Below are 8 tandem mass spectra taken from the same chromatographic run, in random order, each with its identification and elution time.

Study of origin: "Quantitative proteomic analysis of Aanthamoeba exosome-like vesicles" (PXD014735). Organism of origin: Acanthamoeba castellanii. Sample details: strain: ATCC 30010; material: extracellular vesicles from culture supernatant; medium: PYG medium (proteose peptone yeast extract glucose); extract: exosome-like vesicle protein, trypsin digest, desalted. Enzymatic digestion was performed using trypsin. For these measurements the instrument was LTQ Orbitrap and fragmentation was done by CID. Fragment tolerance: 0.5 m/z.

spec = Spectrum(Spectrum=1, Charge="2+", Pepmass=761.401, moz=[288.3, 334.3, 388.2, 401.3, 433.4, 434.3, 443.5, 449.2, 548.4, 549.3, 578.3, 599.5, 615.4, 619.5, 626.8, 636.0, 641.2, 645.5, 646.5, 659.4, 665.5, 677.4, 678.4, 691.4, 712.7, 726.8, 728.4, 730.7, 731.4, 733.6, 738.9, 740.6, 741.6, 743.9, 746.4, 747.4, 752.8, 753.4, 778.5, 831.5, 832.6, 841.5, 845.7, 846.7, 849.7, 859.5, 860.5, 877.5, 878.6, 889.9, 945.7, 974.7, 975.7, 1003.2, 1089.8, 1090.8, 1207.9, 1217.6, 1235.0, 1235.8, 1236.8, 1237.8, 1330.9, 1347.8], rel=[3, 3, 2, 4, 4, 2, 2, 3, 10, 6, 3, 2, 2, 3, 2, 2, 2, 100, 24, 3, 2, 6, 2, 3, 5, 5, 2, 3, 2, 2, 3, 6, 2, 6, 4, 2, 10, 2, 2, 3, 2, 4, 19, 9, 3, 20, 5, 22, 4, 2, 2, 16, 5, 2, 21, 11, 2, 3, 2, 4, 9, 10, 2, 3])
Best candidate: VGEFDESLPFLLR - 99%
Annotation:
y2	288.3
y3	401.3
b4	433.4
b5 or y4	548.4
y5	645.5
y5 13C	646.5
b6-H2O	659.4
b6	677.4
b6 13C	678.4
y6-H2O	740.6
b7-H2O	746.4
b7-H2O 13C	747.4
parent-H2O^2	752.8
y7	845.7
y7 13C	846.7
b8-H2O	859.5
b8-H2O 13C	860.5
b8	877.5
b8 13C	878.6
y8	974.7
y8 13C	975.7
y9	1089.8
y9 13C	1090.8
y10	1236.8
RT (min): 61.4

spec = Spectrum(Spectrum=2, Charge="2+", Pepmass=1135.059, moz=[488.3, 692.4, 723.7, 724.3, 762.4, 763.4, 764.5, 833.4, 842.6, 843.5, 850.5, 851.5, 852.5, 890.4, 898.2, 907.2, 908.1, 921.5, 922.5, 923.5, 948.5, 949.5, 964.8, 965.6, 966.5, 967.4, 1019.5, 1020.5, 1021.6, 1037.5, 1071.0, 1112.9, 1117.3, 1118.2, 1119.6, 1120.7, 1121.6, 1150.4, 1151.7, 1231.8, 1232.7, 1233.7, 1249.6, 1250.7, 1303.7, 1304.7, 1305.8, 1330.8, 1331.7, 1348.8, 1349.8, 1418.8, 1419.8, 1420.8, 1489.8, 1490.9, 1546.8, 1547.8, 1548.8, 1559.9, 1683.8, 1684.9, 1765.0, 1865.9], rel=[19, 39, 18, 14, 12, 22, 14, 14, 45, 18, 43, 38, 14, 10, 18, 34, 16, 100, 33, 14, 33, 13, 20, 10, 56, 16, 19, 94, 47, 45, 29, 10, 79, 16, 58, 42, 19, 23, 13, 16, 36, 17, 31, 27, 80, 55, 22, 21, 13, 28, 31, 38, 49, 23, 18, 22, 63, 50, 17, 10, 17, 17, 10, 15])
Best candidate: ELVDEHGADALVVASAGFTPDR - 99%
Annotation:
y4	488.3
y6	692.4
b7-H2O	762.4
y7	763.4
y7 13C	764.5
b8-H2O or y8-NH3	833.4
y17^2	842.6
y8	850.5
y18-H2O^2	898.2
y18^2	907.2
y9	921.5
y9 13C	922.5
b9-H2O	948.5
b9-H2O 13C	949.5
y19^2	964.8
b9	966.5
b9 13C	967.4
b10-H2O	1019.5
y10	1020.5
y10 13C	1021.6
b10	1037.5
y11	1119.6
y11 13C	1120.7
b11	1150.4
y12	1232.7
y12 13C	1233.7
b12	1249.6
b12 13C	1250.7
y13	1303.7
y13 13C	1304.7
b13-H2O	1330.8
b13-H2O 13C	1331.7
b13	1348.8
y14	1418.8
b14	1419.8
b14 13C	1420.8
y15	1489.8
y16	1546.8
y16 13C	1547.8
y17	1683.8
y17 13C	1684.9
RT (min): 48.4

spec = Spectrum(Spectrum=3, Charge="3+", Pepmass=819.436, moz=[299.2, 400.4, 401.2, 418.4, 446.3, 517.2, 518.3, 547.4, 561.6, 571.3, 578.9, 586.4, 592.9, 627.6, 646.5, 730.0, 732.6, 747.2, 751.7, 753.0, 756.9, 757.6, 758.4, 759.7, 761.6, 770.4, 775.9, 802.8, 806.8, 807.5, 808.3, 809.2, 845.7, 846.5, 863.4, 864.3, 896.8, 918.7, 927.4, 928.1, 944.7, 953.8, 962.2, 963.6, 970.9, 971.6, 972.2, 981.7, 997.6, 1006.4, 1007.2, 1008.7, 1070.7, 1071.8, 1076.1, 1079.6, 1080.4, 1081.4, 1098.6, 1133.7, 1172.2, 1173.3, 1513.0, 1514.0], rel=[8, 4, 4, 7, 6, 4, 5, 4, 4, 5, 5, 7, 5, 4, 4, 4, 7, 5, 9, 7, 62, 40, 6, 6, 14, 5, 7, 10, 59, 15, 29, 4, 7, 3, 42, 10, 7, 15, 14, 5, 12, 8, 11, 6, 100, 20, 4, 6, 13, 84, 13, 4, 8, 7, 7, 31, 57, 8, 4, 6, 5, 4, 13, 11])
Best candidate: LGQFASQLVPFLASTHDQLIDR - 99%
Annotation:
b3	299.2
b4	446.3
b5	517.2
b7	732.6
y13^2	756.9
y14^2	806.8
b8	845.7
b8 13C	846.5
y15^2	863.4
y7	896.8
y16^2	927.4
b9	944.7
y17^2	970.9
y8	997.6
y18^2	1006.4
y19-H2O^2	1070.7
y19^2	1079.6
y21^2	1172.2
y13	1513.0
y13 13C	1514.0
RT (min): 61.7

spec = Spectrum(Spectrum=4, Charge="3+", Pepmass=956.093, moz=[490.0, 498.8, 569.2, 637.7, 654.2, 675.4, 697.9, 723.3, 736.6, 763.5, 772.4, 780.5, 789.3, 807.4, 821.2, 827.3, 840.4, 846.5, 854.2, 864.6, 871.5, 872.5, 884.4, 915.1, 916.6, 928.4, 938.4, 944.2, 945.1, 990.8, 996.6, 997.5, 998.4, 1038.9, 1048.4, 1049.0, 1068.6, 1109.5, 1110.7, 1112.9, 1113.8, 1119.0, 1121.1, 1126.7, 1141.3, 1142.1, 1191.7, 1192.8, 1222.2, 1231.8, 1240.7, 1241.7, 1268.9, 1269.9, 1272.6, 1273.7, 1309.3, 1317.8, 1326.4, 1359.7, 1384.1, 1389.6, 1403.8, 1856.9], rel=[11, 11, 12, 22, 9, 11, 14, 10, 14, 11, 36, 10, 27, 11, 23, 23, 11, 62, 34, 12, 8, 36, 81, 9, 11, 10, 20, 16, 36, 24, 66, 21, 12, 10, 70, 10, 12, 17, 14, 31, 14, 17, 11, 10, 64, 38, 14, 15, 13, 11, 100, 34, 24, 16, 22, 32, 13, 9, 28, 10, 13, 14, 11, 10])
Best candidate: TDNGPTGEDC(cam)LYASIYLPHSFEHDK - 99%
Annotation:
y8^2	498.8
b6-NH3	569.2
y5	675.4
b13^2	697.9
y13-H2O^2	763.5
b8 or y13^2	772.4
y21^3	827.3
y22^3	846.5
y14^2	854.2
y23^3	884.4
y16^2	990.8
y8	996.6
y8 13C	997.5
y17^2	1048.4
y9	1109.5
y9 13C	1110.7
y18^2	1112.9
y19^2	1141.3
y20^2	1191.7
y22^2	1268.9
y10	1272.6
RT (min): 48.5

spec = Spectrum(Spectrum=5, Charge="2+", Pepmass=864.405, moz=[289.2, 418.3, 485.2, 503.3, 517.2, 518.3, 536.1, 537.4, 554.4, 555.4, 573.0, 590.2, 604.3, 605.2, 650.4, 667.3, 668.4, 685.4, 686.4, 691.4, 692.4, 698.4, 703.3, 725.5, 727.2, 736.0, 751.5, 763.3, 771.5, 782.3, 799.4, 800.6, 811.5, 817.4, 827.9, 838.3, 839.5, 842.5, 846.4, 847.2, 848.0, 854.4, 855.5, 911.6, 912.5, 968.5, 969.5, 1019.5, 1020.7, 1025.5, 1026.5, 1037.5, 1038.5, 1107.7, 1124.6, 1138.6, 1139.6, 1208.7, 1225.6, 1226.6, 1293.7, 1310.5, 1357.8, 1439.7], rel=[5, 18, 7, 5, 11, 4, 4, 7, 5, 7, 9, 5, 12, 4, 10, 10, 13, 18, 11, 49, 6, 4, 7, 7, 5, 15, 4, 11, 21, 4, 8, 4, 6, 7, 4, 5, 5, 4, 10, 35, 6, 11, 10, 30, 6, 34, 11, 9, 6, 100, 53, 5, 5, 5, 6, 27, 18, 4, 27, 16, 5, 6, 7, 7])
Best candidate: SVANMSLGGGYSSVENR - 99%
Annotation:
y2	289.2
y3	418.3
b5-H2O	485.2
b5	503.3
y4	517.2
y4 13C	518.3
b6	590.2
y5	604.3
y5 13C	605.2
b7-H2O	685.4
y6	691.4
y6 13C	692.4
b7	703.3
y14^2	736.0
y15^2	771.5
b9-H2O	799.4
b9	817.4
y7	854.4
y8	911.6
y8 13C	912.5
y9	968.5
y9 13C	969.5
b11-H2O	1019.5
y10	1025.5
y10 13C	1026.5
b11	1037.5
b12	1124.6
y11	1138.6
y11 13C	1139.6
y12	1225.6
y12 13C	1226.6
b14-NH3	1293.7
b14	1310.5
b15	1439.7
RT (min): 36.7

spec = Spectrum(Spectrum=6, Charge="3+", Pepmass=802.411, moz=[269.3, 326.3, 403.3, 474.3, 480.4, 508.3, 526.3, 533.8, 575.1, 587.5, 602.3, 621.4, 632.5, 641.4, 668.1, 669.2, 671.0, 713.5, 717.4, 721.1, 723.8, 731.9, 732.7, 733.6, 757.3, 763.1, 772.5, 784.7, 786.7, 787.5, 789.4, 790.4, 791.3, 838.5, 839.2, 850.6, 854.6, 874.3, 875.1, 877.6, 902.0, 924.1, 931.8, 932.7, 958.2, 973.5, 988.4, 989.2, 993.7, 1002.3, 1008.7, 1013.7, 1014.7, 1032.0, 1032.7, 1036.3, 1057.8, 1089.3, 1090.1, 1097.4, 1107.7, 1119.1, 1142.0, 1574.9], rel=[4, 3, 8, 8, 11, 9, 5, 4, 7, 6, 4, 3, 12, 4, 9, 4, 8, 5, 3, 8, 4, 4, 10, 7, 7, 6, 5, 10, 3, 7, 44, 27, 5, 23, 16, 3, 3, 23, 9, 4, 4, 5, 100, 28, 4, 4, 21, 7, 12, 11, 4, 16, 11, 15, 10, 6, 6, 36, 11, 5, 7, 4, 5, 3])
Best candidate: EVDSLDAVLEAHLPEAELAEVR - 99%
Annotation:
b3-H2O	326.3
y3	403.3
y4	474.3
y5	587.5
y11^2	632.5
b6-H2O	641.4
y12^2	668.1
y13^2	732.7
y7	787.5
y15^2	838.5
y16^2	874.3
y17^2	931.8
y18^2	988.4
b19^2	1002.3
y9	1013.7
y9 13C	1014.7
y19^2	1032.0
y20^2	1089.3
RT (min): 59.5

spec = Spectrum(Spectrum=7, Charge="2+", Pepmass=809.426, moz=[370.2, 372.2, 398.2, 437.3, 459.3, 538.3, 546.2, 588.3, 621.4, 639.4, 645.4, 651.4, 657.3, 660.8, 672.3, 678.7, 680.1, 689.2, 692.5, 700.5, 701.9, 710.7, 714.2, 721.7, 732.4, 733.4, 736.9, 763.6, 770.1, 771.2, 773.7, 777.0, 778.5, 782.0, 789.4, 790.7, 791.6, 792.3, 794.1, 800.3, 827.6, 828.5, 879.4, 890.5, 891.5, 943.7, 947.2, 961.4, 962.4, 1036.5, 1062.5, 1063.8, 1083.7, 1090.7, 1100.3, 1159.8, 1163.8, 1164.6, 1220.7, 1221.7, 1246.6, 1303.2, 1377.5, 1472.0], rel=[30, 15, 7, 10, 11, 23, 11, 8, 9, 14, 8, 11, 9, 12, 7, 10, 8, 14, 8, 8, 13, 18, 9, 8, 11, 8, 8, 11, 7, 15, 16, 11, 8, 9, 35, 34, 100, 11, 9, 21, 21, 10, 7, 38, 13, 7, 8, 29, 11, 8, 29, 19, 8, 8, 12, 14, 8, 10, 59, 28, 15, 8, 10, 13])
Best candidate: GALGVGTTATGSVSSPQK - 99%
Annotation:
a5	370.2
y3	372.2
b5	398.2
b6-H2O	437.3
y4	459.3
b7-H2O	538.3
y5	546.2
b8-H2O	639.4
y6	645.4
b8	657.3
y15^2	689.2
a9	700.5
y7	732.4
y8	789.4
parent-H2O^2	800.3
y9	890.5
y9 13C	891.5
y10-H2O	943.7
y10	961.4
y10 13C	962.4
y11	1062.5
b14	1159.8
y12	1163.8
y13	1220.7
y13 13C	1221.7
b15	1246.6
RT (min): 27.8

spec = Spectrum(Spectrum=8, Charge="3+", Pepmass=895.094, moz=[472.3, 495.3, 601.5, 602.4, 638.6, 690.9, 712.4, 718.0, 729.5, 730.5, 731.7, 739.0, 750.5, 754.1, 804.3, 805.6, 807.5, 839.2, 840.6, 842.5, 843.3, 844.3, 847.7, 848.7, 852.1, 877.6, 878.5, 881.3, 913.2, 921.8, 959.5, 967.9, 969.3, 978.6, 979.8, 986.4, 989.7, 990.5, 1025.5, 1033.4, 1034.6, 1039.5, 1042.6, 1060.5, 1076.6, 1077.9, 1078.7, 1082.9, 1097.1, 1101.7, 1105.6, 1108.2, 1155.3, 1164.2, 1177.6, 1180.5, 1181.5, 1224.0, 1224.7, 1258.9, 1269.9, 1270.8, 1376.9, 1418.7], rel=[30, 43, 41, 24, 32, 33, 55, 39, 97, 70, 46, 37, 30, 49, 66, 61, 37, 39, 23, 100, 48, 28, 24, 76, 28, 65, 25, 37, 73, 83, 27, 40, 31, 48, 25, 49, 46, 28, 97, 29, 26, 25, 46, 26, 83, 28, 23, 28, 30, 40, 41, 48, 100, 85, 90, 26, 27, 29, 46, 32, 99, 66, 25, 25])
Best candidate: IDFVC(cam)DPSKDPGEFSFLQEDPIK - 99%
Annotation:
y4	472.3
y5	601.5
y6	729.5
b6	750.5
y13^2	754.1
y7	842.5
y7 13C	843.3
b16^2	921.8
y17^2	967.9
y8	989.7
y8 13C	990.5
y9	1076.6
b20^2	1164.2
b10	1177.6
RT (min): 57.5